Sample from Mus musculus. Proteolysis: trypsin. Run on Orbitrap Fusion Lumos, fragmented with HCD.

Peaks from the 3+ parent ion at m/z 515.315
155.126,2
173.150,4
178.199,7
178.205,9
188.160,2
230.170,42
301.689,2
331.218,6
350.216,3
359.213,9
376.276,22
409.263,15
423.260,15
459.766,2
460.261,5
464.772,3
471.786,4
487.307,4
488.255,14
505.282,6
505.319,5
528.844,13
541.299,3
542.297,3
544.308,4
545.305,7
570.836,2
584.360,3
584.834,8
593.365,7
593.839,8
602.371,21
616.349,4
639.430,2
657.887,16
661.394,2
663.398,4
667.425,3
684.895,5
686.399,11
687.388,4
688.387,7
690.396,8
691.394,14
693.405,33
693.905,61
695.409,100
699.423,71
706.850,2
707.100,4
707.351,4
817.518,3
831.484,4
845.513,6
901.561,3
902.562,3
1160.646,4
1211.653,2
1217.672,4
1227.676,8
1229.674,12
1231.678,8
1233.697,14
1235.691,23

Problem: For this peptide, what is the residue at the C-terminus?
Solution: Lysine, symbol K.

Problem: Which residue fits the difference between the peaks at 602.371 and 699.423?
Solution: The residue matching the gap of 97.052 is proline (P), residue mass 97.053.

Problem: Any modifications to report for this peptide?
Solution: Yes, it is modified: a TMT 6/10/11-plex tag on the N-terminus, a TMT 6/10/11-plex tag on K3 and a TMT 6/10/11-plex tag on K7.

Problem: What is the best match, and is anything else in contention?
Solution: (tmt)-EEK(tmt)PPEK(tmt)
Assignment confidence: confident
Runners-up: none

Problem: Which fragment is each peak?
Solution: {"tag ion": 230.170, "y(3)^2": 301.689, "a(1)": 331.218, "y(4)^2": 350.216, "b(1)": 359.213, "y(1)": 376.276, "b(3)^2": 423.260, "a(2)": 460.261, "b(4)^2": 471.786, "y(2)-H2O": 487.307, "b(2)": 488.255, "y(2)": 505.319, "y(5)^2": 528.844, "y(3)-H2O": 584.360, "b(6)^2": 584.834, "y(6)^2": 593.365, "y(3)": 602.371, "y(4)": 699.423, "a(3)": 817.518, "b(3)": 845.513}

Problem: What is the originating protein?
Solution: Protein PRRC2C (Prrc2c, Q3TLH4), residues 1107 to 1113.